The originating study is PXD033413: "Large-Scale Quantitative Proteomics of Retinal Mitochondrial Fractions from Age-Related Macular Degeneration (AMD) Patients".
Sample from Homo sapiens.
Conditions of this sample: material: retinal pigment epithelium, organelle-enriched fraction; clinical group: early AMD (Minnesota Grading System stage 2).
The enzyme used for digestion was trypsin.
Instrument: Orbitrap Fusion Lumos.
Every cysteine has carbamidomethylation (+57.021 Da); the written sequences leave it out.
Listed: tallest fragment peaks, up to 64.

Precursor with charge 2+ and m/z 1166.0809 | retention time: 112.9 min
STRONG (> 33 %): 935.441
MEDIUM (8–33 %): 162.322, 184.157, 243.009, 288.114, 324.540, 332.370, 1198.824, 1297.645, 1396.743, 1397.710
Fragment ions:
  935.441 y(8)
  1297.645 b(12)
  1396.743 b(13)
Best candidate: HTLQLQGLDSGFVPSVQDFDK
Estimated confidence: tentative
Neutral mass: 2330.147 Da